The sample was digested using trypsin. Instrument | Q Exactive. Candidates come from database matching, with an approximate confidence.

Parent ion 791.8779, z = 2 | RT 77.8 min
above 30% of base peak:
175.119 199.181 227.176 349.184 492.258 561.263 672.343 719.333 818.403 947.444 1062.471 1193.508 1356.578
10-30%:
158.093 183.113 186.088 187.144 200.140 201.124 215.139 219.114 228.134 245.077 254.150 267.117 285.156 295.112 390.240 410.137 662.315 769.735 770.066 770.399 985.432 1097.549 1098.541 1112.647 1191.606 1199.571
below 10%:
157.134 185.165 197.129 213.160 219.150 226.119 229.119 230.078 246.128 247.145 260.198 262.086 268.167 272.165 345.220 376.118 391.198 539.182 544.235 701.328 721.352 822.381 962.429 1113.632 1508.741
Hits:
1. LIYMDEVGTPDSSR, 99%
Calculated monoisotopic mass: 1581.7345 Da
Explained intensity: 56%
Backbone bonds with an ion: 10 of 13
Residues the ladder does not order: P10-D11
Assignments: 719.333 (y7), 199.181 (a2), 1356.578 (y12), 1062.471 (y10), 227.176 (b2), 561.263 (y5), 818.403 (y8), 1193.508 (y11), 175.119 (y1), 947.444 (y9), 349.184 (y3), 390.240 (b3), 267.117 (int. YM-CO), 410.137 (int. YMD), 201.124 (int. EV-CO), 662.315 (y6), 245.077 (int. DE), 158.093 (y1-NH3), 295.112 (int. YM), 544.235 (y5-NH3), 539.182 (int. YMDE), 701.328 (y7-H2O), 229.119 (int. EV), 376.118 (int. MDE)